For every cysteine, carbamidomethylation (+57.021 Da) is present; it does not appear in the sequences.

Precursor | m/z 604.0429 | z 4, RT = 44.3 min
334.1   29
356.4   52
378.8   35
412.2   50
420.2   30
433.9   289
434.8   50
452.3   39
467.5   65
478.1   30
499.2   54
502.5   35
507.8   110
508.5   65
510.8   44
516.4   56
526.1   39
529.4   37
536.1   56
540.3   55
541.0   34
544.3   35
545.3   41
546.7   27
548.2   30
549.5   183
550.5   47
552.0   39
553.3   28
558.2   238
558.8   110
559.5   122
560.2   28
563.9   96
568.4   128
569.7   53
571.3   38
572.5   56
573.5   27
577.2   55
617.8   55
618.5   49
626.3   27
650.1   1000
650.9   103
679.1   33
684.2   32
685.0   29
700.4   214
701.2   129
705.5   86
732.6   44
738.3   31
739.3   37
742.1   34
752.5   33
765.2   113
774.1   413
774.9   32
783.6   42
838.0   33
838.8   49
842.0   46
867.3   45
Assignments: y12++ (700.4) | y13++ (774.1) | b6+ (626.3) | b7+ (739.3) | b8+ (867.3) | b9++ (507.8) | b10++ (558.2) | b10-H2O++ or y4-H2O+ (549.5) | y11++ or y16+++ (650.1)
Rank 1: SGHPSCLQFTPVM(+15.99)M(+15.99)AAVKTYR
Probability correct: 0.99
PTMs: oxidation on M13 and oxidation on M14
Chemical formula: C104H165N29O31S3
Theoretical neutral mass: 2412.1388 Da
Precursor mass error: +1.5 ppm
Explained intensity: 42%
Bonds covered: 5 of 20
Taxon: Mus musculus
Neutral mass: 2412.142 Da
Residues the ladder does not order: S1-C6, P11-R21

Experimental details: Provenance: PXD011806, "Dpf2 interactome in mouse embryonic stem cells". The material is from Mus musculus. Sample details: strain: E14; material: embryonic stem cells; extract: formaldehyde cross-linked FLAG affinity purification eluate, all gel bands. Protein cleavage by trypsin. MS2 spectra: CID, acquired on LTQ Orbitrap Velos. Fragment m/z values are accurate only to about 0.5.